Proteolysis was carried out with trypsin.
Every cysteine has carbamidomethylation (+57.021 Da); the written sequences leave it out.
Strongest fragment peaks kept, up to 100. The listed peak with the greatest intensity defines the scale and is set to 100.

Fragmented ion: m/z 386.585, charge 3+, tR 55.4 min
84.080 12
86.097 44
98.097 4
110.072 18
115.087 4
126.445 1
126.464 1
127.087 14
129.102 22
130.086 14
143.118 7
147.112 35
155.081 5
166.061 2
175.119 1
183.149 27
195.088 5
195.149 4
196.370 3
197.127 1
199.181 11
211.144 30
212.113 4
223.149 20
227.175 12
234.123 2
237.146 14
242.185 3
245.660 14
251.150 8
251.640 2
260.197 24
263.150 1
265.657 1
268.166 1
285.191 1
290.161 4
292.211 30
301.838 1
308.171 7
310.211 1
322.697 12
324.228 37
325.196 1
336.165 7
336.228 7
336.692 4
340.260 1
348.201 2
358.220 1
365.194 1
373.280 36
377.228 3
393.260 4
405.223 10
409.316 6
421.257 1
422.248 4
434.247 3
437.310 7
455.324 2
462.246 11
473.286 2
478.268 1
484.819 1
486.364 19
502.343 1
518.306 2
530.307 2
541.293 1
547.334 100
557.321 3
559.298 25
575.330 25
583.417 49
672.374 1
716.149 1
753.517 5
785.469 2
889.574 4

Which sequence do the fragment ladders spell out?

The precursor sits at m/z 386.585 with charge 3+, so the neutral mass is 1156.733 Da.

Start at 19.018 (water plus a proton) and follow the y series from the C-terminus:
y1 147.112: +128.094 = K
y2 260.197: +113.085 = L/I
y3 373.280: +113.083 = L/I
y4 486.364: +113.084 = L/I
y5 583.417: +97.053 = P
y7 753.517: +170.100 = possibly A + V, or G + L/I
Beyond the last y ion, up to the whole peptide (MH+): 404.22 = residues left unassigned

b ladder (N-terminus first), start = proton (1.007):
b2 155.081: +154.074 = possibly G + P
b3 268.166: +113.085 = L/I
b4 405.223: +137.057 = H
b5 462.246: +57.023 = G
b6 575.330: +113.084 = L/I
b7 672.374: +97.044 = P
b8 785.469: +113.095 = L/I
Mass difference, last b ion to MH+ minus H2O: 354.26 = residues left unassigned

These singly charged ions give only part of the sequence: [gap 154.074]LHGLPLLLK. Mass does not tell L from I, so L stands for either.

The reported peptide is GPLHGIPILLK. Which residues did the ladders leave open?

Gap 154.074 -> GP (154.074)
Peptide mass: 1156.733 Da (calculated).

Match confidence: 0.99
Marked peaks:
84.08	immonium K-NH3
86.10	immonium L/I
110.07	immonium H
127.09	a_2
129.10	y_1-H2O
130.09	y_1-NH3
147.11	y_1
155.08	b_2
183.15	int(PL-CO)
195.09	int(HG)
199.18	int(IL-CO)
211.14	int(PL)
227.18	int(IL)
242.19	y_2-H2O
251.15	int(LH)
260.20	y_2
268.17	b_3
292.21	y_5(2+)
308.17	int(LHG)
324.23	int(IPI)
336.69	b_7(2+)
340.26	int(ILL)
348.20	int(PLH)
373.28	y_3
377.23	a_4
405.22	b_4
421.26	int(LHGI)
434.25	a_5
437.31	int(IPIL)
462.25	b_5
486.36	y_4
502.34	y_9(2+)
518.31	int(PLHGI)
547.33	a_6
557.32	b_6-H2O
575.33	b_6
583.42	y_5
672.37	b_7
753.52	y_7
785.47	b_8